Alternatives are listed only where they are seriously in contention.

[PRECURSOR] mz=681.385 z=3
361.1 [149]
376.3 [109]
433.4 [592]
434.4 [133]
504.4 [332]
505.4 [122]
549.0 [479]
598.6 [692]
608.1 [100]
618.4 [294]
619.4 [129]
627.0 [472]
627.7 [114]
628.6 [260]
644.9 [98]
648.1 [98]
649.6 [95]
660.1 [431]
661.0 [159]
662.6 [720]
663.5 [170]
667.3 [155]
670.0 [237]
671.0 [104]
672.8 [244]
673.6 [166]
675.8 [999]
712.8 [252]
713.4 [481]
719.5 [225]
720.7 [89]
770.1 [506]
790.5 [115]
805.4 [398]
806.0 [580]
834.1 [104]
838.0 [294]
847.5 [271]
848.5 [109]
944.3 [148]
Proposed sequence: [TMT6plex]-YRGDVYLVGATNAGK[TMT6plex]
Match probability: 99%
Mods: a TMT 6/10/11-plex tag on the N-terminus and a TMT 6/10/11-plex tag on K15 | Molecular formula: C86[13C]8H150N22[15N]2O26 | Protein: Nitric oxide-associated protein 1 (NOA1, Q8NC60) | Residues: 337-351 | Stretches of unproven order: Y1-L7
Fragment assignments:
ion	m/z
y1	376.3
y2	433.4
y3	504.4
y4	618.4
y5	719.5
y6	790.5
y7	847.5
b7^2+	549.0
b8^2+	598.6
b9^2+	627.0
b10^2+	662.6
b12^2+	770.1
b13^2+	805.4
b14^2+	834.1
y2 isotope	434.4
y3 isotope	505.4
y4 isotope	619.4
y5 isotope	720.7
y7 isotope	848.5

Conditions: Species: Homo sapiens. Protease: trypsin. MS2 spectra: CID, acquired on Orbitrap Fusion Lumos. Fragment masses are of low resolution, good to about 0.5 m/z.